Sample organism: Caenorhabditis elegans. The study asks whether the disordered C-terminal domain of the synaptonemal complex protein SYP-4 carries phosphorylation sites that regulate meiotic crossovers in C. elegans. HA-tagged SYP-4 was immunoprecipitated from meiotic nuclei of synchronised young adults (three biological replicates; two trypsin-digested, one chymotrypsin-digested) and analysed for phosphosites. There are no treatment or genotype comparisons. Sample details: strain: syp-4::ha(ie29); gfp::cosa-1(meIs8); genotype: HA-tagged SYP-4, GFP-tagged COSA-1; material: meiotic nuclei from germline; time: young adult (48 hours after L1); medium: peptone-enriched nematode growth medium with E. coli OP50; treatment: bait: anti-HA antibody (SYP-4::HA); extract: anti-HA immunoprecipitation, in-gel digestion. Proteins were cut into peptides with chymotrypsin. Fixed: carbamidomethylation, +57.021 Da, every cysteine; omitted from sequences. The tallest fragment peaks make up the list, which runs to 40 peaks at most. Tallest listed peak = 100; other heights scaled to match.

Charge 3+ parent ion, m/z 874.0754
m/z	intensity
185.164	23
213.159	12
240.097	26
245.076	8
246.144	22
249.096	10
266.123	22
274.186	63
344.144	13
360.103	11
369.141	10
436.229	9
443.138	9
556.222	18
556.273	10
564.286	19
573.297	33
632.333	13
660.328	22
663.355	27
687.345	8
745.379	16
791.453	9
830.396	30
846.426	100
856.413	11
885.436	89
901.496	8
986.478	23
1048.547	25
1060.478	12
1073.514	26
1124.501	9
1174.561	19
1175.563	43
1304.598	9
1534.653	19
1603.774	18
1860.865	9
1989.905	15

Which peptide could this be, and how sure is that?
HQGIQVKQEPIDDDQEEEQQVQ 99%

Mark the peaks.
y(2) (246.144); b(2)-NH3 (249.096); b(2) (266.123); IDD internal (344.144); b(4) (436.229); PIDDD internal (556.222); b(5) (564.286); b(6) (663.355); b(7) (791.453); b(8)-H2O (901.496); b(9) (1048.547); b(14) (1603.774); b(16) (1860.865); b(17) (1989.905)

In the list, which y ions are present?
y2.

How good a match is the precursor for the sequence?
Computed m/z 874.0756, giving -0.2 ppm error.